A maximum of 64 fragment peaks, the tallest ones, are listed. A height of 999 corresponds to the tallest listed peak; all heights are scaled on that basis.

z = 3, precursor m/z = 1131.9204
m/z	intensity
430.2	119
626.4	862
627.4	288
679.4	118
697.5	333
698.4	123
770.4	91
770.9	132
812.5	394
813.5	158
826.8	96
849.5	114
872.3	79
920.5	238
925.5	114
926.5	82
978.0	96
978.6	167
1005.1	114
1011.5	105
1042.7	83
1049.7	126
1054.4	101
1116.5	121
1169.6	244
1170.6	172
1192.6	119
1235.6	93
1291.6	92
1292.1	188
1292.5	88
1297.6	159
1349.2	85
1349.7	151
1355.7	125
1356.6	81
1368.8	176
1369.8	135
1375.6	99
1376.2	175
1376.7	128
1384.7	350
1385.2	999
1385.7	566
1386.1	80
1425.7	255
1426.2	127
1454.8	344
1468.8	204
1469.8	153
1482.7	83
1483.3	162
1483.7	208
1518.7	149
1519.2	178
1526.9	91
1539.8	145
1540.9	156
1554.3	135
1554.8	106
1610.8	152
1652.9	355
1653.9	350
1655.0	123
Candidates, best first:
1. [TMTpro]-TDASGLASGQYLALSQSAAQDEIDAPVAALR | 0.99
PTMs: a TMTpro tag on the N-terminus
Molecular formula: C139[13C]7H238N38[15N]2O52
Monoisotopic mass: 3392.7384 Da
Precursor error: +0.3 ppm
Backbone bonds with an ion: 18 of 30
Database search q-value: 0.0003
Source protein: Phytoene desaturase, pro-zeta-carotene producing (KY5_7135, A0A291QL15)
Species: Streptomyces formicae
Stretches of unproven order: T1-S4, G5-L6, S8-Q10, S15-Q16, D21-I23, P26-V27, A28-L30
Annotated peaks: y(4) at 430.2 | y(6) +PV at 626.4 | y(7) +A at 697.5 | y(8) +D at 812.5 | y(11) +DEI at 1169.6 | y(12) +Q at 1297.6 | y(13) +A at 1368.8 | y(15) +SA at 1526.9 | b(4) at 679.4 | b(6) +GL at 849.5 | b(7) +A at 920.5 | b(10) +SGQ at 1192.6 | b(11) +Y at 1355.7 | b(12) +L at 1468.8 | b(13) +A at 1539.8 | b(14) +L at 1652.9 | b(17)^2+ +SQS at 978.0 | b(23)^2+ at 1291.6 | b(25)^2+ +DA at 1385.2 | b(27)^2+ +PV at 1482.7 | b(30)^2+ +AAL at 1610.8 | y(9) or b(16)-H2O^2+ at 925.5 | b(24)^2+ or y(27)-H2O^2+ at 1349.2 | y(6) isotope at 627.4 | y(7) isotope at 698.4 | y(8) isotope at 813.5 | b(11) isotope at 1356.6 | y(13) isotope at 1369.8 | b(12) isotope at 1469.8 | b(13) isotope at 1540.9 | b(14) isotope at 1653.9

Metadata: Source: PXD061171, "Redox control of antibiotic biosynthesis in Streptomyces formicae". The sample was prepared from Streptomyces formicae. Conditions of this sample: material: whole-cell biomass; medium: SFM agar; time: 5 days growth. Enzymatic digestion was performed using trypsin. Note that the data were acquired on Orbitrap Eclipse with CID fragmentation. Fragments were measured at unit resolution, so match them within 0.5 m/z.